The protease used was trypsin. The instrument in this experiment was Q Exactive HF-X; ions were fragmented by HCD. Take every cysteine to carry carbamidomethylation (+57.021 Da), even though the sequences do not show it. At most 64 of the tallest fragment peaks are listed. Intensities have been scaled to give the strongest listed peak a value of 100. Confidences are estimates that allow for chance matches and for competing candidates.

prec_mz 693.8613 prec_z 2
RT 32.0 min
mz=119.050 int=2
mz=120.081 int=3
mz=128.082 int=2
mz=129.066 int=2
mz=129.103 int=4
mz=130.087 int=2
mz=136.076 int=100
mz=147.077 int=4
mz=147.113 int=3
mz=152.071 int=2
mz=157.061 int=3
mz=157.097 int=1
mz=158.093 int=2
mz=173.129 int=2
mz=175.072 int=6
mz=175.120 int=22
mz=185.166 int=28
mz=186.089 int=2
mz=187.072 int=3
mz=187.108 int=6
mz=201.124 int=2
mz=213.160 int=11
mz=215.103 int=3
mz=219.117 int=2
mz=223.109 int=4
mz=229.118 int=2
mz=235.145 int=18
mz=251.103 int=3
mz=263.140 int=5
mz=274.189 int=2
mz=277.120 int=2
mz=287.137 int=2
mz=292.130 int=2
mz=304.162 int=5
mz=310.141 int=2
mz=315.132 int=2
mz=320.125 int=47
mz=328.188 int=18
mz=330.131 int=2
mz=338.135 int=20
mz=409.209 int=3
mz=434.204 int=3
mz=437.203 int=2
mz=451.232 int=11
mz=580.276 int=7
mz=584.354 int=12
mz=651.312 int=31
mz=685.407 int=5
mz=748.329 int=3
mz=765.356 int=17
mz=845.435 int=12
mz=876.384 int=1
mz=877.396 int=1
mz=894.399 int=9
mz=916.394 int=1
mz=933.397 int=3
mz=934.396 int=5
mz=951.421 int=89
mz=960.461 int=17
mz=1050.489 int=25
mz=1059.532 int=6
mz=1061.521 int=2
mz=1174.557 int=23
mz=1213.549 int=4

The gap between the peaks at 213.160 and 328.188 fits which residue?
The difference is 115.028, which corresponds to aspartate (D), residue mass 115.027.

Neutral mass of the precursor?
That works out to 1385.708 Da: (m/z − 1.00728) × 2.

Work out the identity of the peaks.
- 185.166: a2
- 1174.557: y10
- 175.120: y1
- 328.188: b3
- 960.461: y8
- 584.354: y5
- 845.435: y7
- 213.160: b2
- 1059.532: y9
- 685.407: y6
- 158.093: y1-NH3
- 330.131: internal DVD
- 274.189: y2

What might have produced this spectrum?
VIDVDCTPNVVR
Estimated probability: 0.99